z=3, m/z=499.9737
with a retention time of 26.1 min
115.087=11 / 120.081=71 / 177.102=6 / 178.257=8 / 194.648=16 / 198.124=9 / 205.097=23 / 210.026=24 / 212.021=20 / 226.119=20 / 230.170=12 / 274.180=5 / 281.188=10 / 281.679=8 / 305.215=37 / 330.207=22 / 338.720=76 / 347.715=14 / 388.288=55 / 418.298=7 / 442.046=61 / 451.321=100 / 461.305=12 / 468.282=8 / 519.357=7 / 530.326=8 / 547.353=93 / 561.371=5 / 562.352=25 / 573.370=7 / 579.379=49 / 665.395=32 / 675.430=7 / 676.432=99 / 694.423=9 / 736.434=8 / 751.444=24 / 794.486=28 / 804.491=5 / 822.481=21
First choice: NK(tmtpro)FGAPQK(tmtpro)
P(correct): 0.99
Could also be: n/a
Mods: a TMTpro tag on K2 and a TMTpro tag on K8
Precursor mass error: +2.2 ppm
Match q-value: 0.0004
Protein match: Trifunctional enzyme subunit alpha, mitochondrial (Hadha, Q8BMS1)
Position in protein: 352-359
Species: Mus musculus
Observed mass: 1496.899 Da
Order not shown by the fragments: N1-K2
Fragment assignments: y1 at 451.32 | y3 at 676.43 | b2 at 547.35 | y3^2+ at 338.72 | Imm-F at 120.08 | y2 at 579.38 | tag ion at 305.22 | a5 at 794.49 | y2-NH3 at 562.35 | b4 at 751.44 | FG internal at 205.10 | y3-NH3^2+ at 330.21 | b5 at 822.48 | PQ internal at 226.12 | b3^2+ at 347.72 | PQ-CO internal at 198.12 | b3 at 694.42 | b2-NH3 at 530.33 | y2-NH3^2+ at 281.68 | a2 at 519.36 | FG-CO internal at 177.10 | y2-H2O at 561.37 | b2^2+ at 274.18 | y5 at 804.49

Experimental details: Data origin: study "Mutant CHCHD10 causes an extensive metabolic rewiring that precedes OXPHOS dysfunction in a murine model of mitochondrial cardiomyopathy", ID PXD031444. Sample species: Mus musculus. Conditions of this sample: material: heart. Digestion of the proteins employed trypsin. Fragmentation: HCD; instrument: Orbitrap Fusion Lumos.